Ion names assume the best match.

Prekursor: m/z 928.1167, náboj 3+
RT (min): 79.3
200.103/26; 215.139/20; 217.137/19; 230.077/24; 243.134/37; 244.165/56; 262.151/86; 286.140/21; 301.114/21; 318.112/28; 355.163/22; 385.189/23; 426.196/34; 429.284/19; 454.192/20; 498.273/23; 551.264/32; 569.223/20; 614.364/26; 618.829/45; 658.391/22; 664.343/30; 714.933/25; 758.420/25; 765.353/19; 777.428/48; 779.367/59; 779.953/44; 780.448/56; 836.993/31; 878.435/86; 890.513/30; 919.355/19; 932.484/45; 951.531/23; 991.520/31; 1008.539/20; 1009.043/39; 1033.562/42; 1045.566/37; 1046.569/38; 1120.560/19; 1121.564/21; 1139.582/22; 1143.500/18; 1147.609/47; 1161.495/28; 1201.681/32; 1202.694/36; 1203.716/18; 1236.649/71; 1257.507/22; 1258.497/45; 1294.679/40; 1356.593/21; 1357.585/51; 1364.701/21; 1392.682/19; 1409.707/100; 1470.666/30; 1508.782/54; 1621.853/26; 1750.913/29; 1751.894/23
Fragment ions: 244.165 is y2, 429.284 is y4, 614.364 is y6, 777.428 is y7, 890.513 is y8, 1033.562 is y9, 1147.609 is y10, 1294.679 is y11, 1409.707 is y12, 1508.782 is y13, 1621.853 is y14, 1750.913 is y15, 932.484 is y16^2, 286.140 is b3, 919.355 is b9, 1161.495 is b11, 1392.682 is y12-17, 454.192 is b5-17, 569.223 is b6-17, 1143.500 is b11-18, 1470.666 is b14-18, 301.114 is internal DNA, 318.112 is internal ADM
Sequence: LGDNADMAMIELVDFNE[Methyl]LYNAGKPK (very likely, 90%)
Modifications: methylation on E17
Error: -2.5 ppm
Precursor neutral mass: 2781.328 Da

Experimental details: The sample material stems from Maribacter sp. MAR_2009_72. Recorded for this sample: strain: MAR_2009_72 (DSM 29384); material: cells; medium: HaHa_100V with 0.3 g/L casamino acids; treatment: galactose; dose: 2 g/L; time: harvest at OD600 0.25. Proteolysis: trypsin. Fragmentation: HCD; instrument: Q Exactive HF.